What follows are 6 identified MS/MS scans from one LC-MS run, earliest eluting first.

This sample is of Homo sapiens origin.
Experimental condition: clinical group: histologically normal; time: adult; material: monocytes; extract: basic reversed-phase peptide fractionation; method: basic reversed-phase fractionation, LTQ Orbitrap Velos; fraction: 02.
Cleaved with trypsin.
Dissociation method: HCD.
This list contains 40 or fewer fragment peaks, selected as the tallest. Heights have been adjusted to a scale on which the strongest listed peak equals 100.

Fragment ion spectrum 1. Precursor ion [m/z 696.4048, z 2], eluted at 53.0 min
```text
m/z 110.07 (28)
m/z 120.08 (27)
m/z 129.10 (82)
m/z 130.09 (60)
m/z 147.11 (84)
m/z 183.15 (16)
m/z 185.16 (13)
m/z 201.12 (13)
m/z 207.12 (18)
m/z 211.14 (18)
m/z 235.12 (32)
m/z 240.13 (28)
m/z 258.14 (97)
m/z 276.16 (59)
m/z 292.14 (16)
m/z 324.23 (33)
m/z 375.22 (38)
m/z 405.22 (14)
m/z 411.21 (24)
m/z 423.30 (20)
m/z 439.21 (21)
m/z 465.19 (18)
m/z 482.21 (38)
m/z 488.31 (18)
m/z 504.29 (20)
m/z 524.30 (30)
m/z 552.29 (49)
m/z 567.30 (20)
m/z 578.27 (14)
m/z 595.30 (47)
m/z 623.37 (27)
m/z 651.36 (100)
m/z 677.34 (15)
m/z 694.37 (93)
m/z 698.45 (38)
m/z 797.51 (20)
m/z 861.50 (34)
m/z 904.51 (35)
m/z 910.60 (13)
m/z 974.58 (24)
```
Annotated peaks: 147.11 = y1 +K, 276.16 = y2 +E, 375.22 = y3 +V, 488.31 = y4 +L, 698.45 = y6 +PI, 797.51 = y7 +V, 910.60 = y8 +L, 482.21 = b4, 595.30 = b5 +L, 694.37 = b6 +V, 904.51 = b8 +PI, 129.10 = y1-H2O, 130.09 = y1-NH3, 258.14 = y2-H2O, 567.30 = a5, 183.15 = int PI-CO, 207.12 = int PH-CO, 211.14 = int PI, 235.12 = int PH, 292.14 = int GPH, 324.23 = int PIL, 405.22 = int GPHL, 423.30 = int LVPI, 110.07 = imm. H, 120.08 = imm. F
First choice: (+43.01)-FGPHLVPILVEK
ID confidence: very high
Not ruled out: nothing close
Precursor mass error: -1.6 ppm | Bonds covered: 7 of 11 | Neutral mass: 1390.795 Da

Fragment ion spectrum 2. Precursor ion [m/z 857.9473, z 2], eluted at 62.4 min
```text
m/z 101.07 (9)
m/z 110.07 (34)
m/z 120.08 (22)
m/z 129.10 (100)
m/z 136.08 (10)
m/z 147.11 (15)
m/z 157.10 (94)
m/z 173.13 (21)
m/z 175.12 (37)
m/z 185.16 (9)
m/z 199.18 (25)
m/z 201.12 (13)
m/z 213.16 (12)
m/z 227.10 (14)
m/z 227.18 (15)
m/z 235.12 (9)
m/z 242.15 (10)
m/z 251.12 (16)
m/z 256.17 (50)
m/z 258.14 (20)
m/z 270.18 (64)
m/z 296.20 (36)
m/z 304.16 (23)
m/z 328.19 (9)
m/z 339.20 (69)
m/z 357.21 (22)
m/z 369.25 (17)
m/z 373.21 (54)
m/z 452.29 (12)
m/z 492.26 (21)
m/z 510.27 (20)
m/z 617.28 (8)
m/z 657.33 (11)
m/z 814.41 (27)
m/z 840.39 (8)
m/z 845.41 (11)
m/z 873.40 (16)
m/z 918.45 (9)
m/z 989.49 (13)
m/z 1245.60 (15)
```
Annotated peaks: 147.11 = y1 +K, 373.21 = y3 +PE, 510.27 = y4 +H, 657.33 = y5 +F, 918.45 = y7 +NF, 989.49 = y8 +A, 1245.60 = y11 +GAQ, 157.10 = b1 +(+43.01)-L, 270.18 = b2 +L, 357.21 = b3 +S, 258.14 = y2-H2O, 492.26 = y4-H2O, 339.20 = b3-H2O, 452.29 = b4-H2O, 129.10 = a1, 173.13 = int LS-CO, 201.12 = int LS, 227.10 = int PE, 235.12 = int HP, 242.15 = int LGA, 101.07 = imm. Q, 110.07 = imm. H, 120.08 = imm. F
First choice: (+43.01)-LLSLGAQANFFHPEK
ID confidence: very high
Not ruled out: nothing close
Precursor mass error: -2.2 ppm | Bonds covered: 10 of 14 | Neutral mass: 1713.880 Da

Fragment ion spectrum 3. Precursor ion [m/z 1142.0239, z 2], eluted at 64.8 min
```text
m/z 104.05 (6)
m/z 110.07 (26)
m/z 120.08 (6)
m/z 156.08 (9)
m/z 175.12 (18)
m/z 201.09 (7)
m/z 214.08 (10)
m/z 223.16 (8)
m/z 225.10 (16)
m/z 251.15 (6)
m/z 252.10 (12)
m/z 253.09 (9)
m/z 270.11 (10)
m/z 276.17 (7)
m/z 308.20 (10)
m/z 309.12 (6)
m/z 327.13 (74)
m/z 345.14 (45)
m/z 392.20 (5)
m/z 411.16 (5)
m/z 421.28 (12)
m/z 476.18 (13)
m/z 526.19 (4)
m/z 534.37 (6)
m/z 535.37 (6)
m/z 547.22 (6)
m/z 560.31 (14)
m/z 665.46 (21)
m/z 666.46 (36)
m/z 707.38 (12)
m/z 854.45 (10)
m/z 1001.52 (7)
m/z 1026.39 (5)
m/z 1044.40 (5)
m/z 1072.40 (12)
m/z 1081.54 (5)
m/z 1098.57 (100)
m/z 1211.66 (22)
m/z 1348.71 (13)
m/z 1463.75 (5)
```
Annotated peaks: 175.12 = y1 +R, 276.17 = y2 +T, 560.31 = y5 +GNI, 707.38 = y6 +F, 854.45 = y7 +F, 1001.52 = y8 +F, 1098.57 = y9 +P, 1211.66 = y10 +L, 1348.71 = y11 +H, 1081.54 = y9-NH3, 223.16 = int HL-CO, 251.15 = int HL, 345.14 = int ADSA, 392.20 = int PFF, 104.05 = imm. M, 110.07 = imm. H, 120.08 = imm. F
First choice: (+43.01)-ASSGMADSANHLPFFFGNITR
ID confidence: high
Not ruled out: nothing close
Precursor mass error: -9.0 ppm | Bonds covered: 9 of 20 | Neutral mass: 2282.033 Da

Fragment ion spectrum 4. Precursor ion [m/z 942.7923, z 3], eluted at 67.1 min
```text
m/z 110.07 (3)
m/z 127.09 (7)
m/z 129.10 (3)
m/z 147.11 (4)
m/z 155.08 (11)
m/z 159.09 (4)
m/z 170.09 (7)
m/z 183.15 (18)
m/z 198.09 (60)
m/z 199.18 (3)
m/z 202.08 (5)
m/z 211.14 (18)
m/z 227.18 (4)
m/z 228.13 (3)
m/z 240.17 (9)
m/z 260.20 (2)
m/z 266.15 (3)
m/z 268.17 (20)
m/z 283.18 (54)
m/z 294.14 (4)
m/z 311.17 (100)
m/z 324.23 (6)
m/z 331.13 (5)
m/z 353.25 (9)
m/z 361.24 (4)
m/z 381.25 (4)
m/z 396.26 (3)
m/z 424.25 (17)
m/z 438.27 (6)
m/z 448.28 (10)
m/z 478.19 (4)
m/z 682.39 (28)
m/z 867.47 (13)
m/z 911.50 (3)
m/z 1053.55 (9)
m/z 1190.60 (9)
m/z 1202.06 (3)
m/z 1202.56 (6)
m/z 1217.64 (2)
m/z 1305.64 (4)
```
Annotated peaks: 147.11 = y1 +K, 260.20 = y2 +I, 361.24 = y3 +T, 448.28 = y4 +S, 682.39 = y6 +PH, 867.47 = y8 +GQ, 1053.55 = y9 +W, 1190.60 = y10 +H, 1305.64 = y11 +D, 1202.06 = y20^2+, 198.09 = b2 +(+43.01)-GP, 311.17 = b3 +L, 424.25 = b4 +I, 129.10 = y1-H2O, 170.09 = a2, 283.18 = a3, 396.26 = a4, 183.15 = int PL-CO, 199.18 = int LI-CO, 202.08 = int NS, 211.14 = int PL, 227.18 = int LI, 228.13 = int IN, 324.23 = int PLI, 331.13 = int NSE, 438.27 = int PLIN, 478.19 = int NSEF, 110.07 = imm. H, 159.09 = imm. W, 1202.56 = y20^2+ isotope
First choice: (+43.01)-GPLINSEFYTGWLDHWGQPHSTIK
ID confidence: very high
Not ruled out: nothing close
Precursor mass error: -0.4 ppm | Bonds covered: 12 of 23 | Neutral mass: 2825.355 Da

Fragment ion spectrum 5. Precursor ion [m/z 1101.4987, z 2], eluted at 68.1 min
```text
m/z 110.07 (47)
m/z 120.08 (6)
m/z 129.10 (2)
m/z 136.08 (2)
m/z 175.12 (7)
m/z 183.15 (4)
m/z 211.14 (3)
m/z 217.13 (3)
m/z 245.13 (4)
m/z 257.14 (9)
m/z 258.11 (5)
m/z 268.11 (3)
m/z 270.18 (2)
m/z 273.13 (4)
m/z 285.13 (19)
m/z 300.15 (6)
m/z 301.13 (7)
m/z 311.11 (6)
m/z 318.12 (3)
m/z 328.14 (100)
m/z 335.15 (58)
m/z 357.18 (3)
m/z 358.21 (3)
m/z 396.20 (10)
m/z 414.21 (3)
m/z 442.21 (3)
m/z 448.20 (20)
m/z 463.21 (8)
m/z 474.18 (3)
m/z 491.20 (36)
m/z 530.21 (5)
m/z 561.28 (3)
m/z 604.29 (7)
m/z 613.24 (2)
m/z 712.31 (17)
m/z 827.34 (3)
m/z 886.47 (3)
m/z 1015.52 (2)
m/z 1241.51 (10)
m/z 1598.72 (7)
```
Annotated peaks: 175.12 = y1 +R, 335.15 = y2 +C(+57.02), 613.24 = y4 +YD, 712.31 = y5 +V, 827.34 = y6 +D, 1241.51 = y10, 1598.72 = y13 +PFL, 328.14 = b2 +(+43.01)-FH, 491.20 = b3 +Y, 604.29 = b4 +L, 318.12 = y2-NH3, 300.15 = a2, 463.21 = a3, 183.15 = int LP-CO, 211.14 = int LP, 217.13 = int PF-CO, 245.13 = int PF, 273.13 = int HY-CO, 301.13 = int HY, 358.21 = int LPF, 414.21 = int HYL, 530.21 = int PSTED, 110.07 = imm. H, 120.08 = imm. F, 136.08 = imm. Y
First choice: (+43.01)-FHYLPFLPSTEDVYDC(+57.02)R
ID confidence: very high
Not ruled out: nothing close
Precursor mass error: -2.7 ppm | Bonds covered: 9 of 16 | Neutral mass: 2200.983 Da

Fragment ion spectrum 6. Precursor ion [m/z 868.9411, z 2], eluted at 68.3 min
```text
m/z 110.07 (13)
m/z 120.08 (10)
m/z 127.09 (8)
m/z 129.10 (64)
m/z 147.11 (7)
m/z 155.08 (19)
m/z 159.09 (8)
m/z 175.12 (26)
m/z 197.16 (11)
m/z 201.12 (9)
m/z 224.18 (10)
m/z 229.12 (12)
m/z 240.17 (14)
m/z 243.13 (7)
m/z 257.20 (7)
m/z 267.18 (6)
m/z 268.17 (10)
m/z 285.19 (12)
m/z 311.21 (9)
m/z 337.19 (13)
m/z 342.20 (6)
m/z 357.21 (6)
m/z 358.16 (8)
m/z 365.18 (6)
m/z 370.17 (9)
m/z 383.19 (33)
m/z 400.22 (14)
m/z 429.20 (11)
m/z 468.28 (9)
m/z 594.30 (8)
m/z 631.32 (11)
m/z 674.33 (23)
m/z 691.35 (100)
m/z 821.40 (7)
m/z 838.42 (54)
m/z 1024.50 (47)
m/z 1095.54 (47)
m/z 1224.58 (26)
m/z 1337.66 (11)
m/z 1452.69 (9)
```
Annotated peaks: 175.12 = y1 +R, 594.30 = y6, 691.35 = y7 +P, 838.42 = y8 +F, 1024.50 = y9 +W, 1095.54 = y10 +A, 1224.58 = y11 +E, 1337.66 = y12 +L, 1452.69 = y13 +D, 285.19 = b2 +(+43.01)-KL, 400.22 = b3 +D, 674.33 = y7-NH3, 821.40 = y8-NH3, 267.18 = b2-H2O, 268.17 = b2-NH3, 383.19 = b3-NH3, 257.20 = a2, 127.09 = int PG-CO, 155.08 = int PG, 201.12 = int LD-CO, 229.12 = int LD, 243.13 = int LE, 342.20 = int LDL, 358.16 = int DLE, 370.17 = int PGSGA, 429.20 = int DLEA, 120.08 = imm. F, 159.09 = imm. W
First choice: (+43.01)-KLDLEAWFPGSGAFR
ID confidence: very high
Not ruled out: nothing close
Precursor mass error: -0.3 ppm | Bonds covered: 9 of 14 | Neutral mass: 1735.868 Da